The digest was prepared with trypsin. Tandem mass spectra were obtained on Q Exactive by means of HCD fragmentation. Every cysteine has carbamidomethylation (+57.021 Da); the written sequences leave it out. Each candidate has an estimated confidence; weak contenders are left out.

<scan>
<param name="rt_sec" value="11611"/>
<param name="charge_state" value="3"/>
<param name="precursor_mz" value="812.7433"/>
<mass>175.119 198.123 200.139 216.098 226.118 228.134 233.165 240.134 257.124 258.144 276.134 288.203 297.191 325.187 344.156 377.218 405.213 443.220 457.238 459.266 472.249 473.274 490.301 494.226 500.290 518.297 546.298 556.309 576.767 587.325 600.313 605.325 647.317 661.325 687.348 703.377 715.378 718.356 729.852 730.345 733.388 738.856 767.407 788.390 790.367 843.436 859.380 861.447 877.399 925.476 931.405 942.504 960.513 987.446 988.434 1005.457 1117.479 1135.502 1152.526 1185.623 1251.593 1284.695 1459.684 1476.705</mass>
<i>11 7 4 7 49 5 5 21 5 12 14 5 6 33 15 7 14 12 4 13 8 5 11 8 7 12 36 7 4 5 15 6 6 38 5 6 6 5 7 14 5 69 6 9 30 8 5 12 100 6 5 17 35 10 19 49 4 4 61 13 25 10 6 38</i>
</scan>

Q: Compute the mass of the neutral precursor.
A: In daltons, 2435.208, from (m/z − 1.00728) × 3.

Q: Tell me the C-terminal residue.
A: R = arginine.

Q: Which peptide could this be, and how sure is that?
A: GSLFLSQQVPQVFQSEDSGNIR (confidence 99%)

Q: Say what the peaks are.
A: 175.119 (y1); 288.203 (y2); 459.266 (y4); 546.298 (y5); 661.325 (y6); 790.367 (y7); 877.399 (y8); 1005.457 (y9); 1152.526 (y10); 576.767 (y10++); 1251.593 (y11); 1476.705 (y13); 738.856 (y13++); 788.390 (y14++); 258.144 (b3); 405.213 (b4); 518.297 (b5); 605.325 (b6); 733.388 (b7); 861.447 (b8); 960.513 (b9); 1185.623 (b11); 1284.695 (b12); 987.446 (y9-H2O); 988.434 (y9-NH3); 494.226 (y9-H2O++); 1135.502 (y10-NH3); 1459.684 (y13-NH3); 729.852 (y13-H2O++); 730.345 (y13-NH3++); 240.134 (b3-H2O); 500.290 (b5-H2O); 715.378 (b7-H2O); 843.436 (b8-H2O); 942.504 (b9-H2O); 377.218 (a4); 490.301 (a5); 198.123 (PQ-CO internal); 200.139 (QV-CO internal); 216.098 (SQ internal); 226.118 (PQ internal); 228.134 (QV internal); 257.124 (QQ internal); 276.134 (FQ internal); 325.187 (QVP internal); 344.156 (SQQ internal); 457.238 (LSQQ internal); 600.313 (PQVFQ internal); 687.348 (PQVFQS internal)

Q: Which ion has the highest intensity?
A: The peak at m/z 877.399 is assigned to y8, which represents the last 8 residues (SEDSGNIR), charge 1+.

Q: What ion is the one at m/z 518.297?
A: Ion b5 is the peak at m/z 518.297: the first 5 residues (GSLFL), charge 1+.

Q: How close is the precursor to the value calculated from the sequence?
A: Error 0.0 ppm vs. calculated m/z 812.7433.